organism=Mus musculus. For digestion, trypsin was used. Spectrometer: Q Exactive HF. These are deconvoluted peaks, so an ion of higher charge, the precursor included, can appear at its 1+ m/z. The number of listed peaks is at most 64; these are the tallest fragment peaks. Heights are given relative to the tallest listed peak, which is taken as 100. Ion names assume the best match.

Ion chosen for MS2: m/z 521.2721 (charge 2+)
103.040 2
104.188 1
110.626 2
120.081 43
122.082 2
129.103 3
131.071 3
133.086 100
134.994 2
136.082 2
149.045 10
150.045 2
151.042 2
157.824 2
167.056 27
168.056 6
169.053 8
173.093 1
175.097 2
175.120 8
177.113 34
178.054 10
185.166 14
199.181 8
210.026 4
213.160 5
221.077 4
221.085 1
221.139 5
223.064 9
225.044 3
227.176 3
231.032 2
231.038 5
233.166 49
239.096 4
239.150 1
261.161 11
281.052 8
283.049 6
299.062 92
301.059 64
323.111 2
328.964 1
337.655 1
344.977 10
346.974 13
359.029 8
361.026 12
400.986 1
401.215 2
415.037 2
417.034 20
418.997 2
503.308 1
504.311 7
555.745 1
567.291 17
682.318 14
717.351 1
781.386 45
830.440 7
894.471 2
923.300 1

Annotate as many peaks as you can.
| m/z | ion |
|---|---|
| 175.120 | y1 |
| 567.291 | y4 |
| 682.318 | y5 |
| 781.386 | y6 |
| 894.471 | y7 |
| 261.161 | b2 |
| 233.166 | a2 |
| 120.081 | Imm-F |

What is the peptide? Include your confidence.
FIVDYQTR
ID confidence: 98%

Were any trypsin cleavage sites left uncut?
It has none.

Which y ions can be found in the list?
y1, y4, y5, y6 and y7.

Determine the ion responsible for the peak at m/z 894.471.
m/z 894.471 is labelled y7, which refers to the last 7 residues (IVDYQTR), charge 1+.

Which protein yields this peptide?
TBC1 domain family member 31 (Tbc1d31, Q6NXY1), residues 683 to 690.